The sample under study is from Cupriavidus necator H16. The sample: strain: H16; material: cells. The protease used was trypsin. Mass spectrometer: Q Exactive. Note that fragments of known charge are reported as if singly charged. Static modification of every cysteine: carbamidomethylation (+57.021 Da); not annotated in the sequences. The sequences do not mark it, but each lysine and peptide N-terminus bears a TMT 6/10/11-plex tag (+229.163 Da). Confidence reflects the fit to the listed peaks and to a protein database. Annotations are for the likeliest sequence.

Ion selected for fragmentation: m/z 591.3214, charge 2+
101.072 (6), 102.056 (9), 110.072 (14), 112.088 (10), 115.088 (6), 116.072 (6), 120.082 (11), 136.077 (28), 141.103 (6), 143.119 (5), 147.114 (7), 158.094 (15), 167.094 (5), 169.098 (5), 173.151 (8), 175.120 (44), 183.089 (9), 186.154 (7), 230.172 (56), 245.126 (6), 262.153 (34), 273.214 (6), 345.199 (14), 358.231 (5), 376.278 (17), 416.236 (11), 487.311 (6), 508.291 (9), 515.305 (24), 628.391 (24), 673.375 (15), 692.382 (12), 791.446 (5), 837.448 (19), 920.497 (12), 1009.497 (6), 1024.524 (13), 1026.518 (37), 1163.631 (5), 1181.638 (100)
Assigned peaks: y1 +R = 175.120 | y2 +S = 262.153 | y7 = 837.448 | b1 +D = 345.199 | b2 +A = 416.236 | b3 +V = 515.305 | b4 +L = 628.391 | b5 +Y = 791.446 | b6 +E = 920.497 | y1-NH3 = 158.094 | y2-NH3 = 245.126 | a3 = 487.311 | parent = 1181.638 | immonium E = 102.056 | immonium R-NH3 = 112.088 | immonium Y = 136.077 | intact tag = 230.172
Plausible peptides:
#1 DAVLYESR - 0.99
Modifications: only the fixed ones | Formula: C49[13C]4H85N12[15N]O17 | Calculated mass: 1180.6291 Da | Precursor error: -0.7 ppm | Explained intensity: 66% | Bonds covered: 7 of 7 | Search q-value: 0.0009 | Source protein: Protein HflK (hflC2, Q0K969) | Neutral mass: 1180.628 Da | Peptide ends: one end was not made by the enzyme